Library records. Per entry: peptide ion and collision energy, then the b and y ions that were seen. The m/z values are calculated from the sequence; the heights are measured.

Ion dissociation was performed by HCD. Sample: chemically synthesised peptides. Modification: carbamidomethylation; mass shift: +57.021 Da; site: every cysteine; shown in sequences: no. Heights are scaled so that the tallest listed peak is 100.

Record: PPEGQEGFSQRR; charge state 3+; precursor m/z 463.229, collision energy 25
645.813   100 y11++
597.286   14 y10++
532.765   8 y9++
375.704   7 y6++
638.278   3 b6
607.283   2 b11++
175.119   1 y1
195.113   1 b2

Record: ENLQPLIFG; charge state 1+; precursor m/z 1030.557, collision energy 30
546.329   100 y5
244.093   80 b2
357.177   52 b3
336.192   33 y3
485.235   32 b4
695.372   18 b6
808.456   17 b7
223.108   13 y2
582.288   11 b5

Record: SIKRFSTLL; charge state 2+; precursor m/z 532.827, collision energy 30
467.279   100 b8++
864.530   65 y7
201.123   48 b2
820.468   40 b7
245.186   38 y2
933.552   38 b8
432.769   33 y7++
132.102   31 y1
719.420   27 b6
736.435   23 y6
410.737   19 b7++
433.266   15 y4
485.319   15 b4
489.311   8 y8++
632.388   8 b5
346.234   4 y3
360.214   4 b6++

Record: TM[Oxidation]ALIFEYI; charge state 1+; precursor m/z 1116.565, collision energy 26
433.212   100 b4
546.296   53 b5
320.127   46 b3
693.364   35 b6
985.470   27 b8
822.407   23 b7